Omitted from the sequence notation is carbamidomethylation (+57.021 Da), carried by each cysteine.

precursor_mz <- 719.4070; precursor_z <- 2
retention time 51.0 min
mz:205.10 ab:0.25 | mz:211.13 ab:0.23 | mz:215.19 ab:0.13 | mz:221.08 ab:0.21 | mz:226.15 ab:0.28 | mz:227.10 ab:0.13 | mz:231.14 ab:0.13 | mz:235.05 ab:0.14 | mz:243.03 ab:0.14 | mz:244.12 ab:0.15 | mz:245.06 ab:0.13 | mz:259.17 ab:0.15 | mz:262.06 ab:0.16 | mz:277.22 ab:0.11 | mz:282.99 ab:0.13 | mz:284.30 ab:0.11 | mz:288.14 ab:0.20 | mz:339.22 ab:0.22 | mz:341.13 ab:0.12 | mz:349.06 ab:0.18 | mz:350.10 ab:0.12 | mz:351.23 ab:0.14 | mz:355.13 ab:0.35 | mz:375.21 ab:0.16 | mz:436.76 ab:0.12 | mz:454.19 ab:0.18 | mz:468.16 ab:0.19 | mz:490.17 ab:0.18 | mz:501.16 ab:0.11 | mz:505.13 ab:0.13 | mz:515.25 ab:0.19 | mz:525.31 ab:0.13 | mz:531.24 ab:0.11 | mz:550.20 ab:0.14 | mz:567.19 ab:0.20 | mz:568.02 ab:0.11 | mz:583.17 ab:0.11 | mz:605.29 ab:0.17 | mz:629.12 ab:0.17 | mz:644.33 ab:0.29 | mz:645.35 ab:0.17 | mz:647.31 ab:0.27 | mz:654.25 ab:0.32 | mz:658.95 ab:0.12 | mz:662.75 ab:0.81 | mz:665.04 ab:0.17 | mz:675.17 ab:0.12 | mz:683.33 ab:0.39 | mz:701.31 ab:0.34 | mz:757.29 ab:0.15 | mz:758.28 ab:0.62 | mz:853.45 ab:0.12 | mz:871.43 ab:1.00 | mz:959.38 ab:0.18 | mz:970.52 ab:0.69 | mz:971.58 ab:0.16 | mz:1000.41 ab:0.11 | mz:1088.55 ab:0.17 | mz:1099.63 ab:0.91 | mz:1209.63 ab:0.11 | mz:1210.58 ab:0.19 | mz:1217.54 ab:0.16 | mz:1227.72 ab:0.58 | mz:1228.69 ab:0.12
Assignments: {"701.31": "y6", "351.23": "y6 2+", "758.28": "y7", "436.76": "y8 2+", "1099.63": "y10", "1227.72": "y11", "662.75": "y12 2+", "211.13": "b2", "339.22": "b3", "1209.63": "y11-H2O", "1228.69": "y11 M+1"}
Ranking:
* LPKNINGTDPIQK [strong, 95%]
Modifications: none
Formula: C63H108N18O20
Intensity explained: 29%
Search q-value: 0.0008
Organism: Homo sapiens
Residues the ladder does not order: N4-I5, T8-K13

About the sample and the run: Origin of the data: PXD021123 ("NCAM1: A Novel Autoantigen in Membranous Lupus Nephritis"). This sample is of Homo sapiens origin. Proteolysis: trypsin. Instrument: Orbitrap Fusion Lumos. Fragment masses are of low resolution, good to about 0.5 m/z.